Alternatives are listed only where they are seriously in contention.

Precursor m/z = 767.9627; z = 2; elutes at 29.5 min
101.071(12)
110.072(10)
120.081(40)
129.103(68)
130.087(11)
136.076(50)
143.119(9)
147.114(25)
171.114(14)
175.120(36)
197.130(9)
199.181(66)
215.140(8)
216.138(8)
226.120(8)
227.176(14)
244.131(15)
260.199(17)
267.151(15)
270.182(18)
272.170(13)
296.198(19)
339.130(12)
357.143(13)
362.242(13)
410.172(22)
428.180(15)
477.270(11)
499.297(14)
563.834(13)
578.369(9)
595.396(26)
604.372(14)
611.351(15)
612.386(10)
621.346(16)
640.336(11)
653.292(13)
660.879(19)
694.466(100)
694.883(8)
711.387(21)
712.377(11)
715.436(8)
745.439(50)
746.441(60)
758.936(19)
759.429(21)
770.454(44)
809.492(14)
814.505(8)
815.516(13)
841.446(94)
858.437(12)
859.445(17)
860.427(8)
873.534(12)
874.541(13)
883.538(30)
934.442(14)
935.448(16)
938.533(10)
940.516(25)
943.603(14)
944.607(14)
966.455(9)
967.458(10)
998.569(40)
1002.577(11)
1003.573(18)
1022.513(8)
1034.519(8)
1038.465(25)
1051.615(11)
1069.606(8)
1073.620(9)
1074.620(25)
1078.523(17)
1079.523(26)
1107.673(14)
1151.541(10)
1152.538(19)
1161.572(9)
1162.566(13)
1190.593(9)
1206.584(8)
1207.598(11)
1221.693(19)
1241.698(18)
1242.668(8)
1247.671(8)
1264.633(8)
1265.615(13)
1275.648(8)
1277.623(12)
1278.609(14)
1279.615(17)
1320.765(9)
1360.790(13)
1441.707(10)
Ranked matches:
  VVERLEDVPPLLR (0.90)
Formula: C69H119N19O20; Monoisotopic mass: 1533.8879 Da; Precursor error: +15.0 ppm; Explained intensity: 18%; Bond coverage: 6 of 12; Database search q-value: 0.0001; Source protein: Iron-sulfur cluster-binding protein (DVU_1782, Q72B56); Residues: 243-255; Organism: Nitratidesulfovibrio vulgaris; Precursor neutral mass: 1533.911 Da
Peak labels: y1 = 175.12 | y5 = 595.40 | y6 = 694.47 | y7 = 809.49 | y8 = 938.53 | y9 = 1051.62 | b7 = 841.45 | b8 = 940.52 | b12 = 1360.79 | y5-NH3 = 578.37
Looks chimeric with: IIGDNTDMYAQGYFAYDSKK (3+, m/z 767.36): y1 = 147.11 | b2 = 227.18 | y3 = 362.24 | y4 = 477.27 | y5 = 640.34 | y7 = 858.44 | y9 = 1078.52 | y10 = 1206.58 | y11 = 1277.62

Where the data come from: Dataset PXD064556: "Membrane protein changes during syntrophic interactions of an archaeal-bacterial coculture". The study's record names Nitratidesulfovibrio vulgaris str. Hildenborough and Methanococcus maripaludis S2. For digestion, trypsin was used. Setup: Orbitrap Exploris 480, HCD.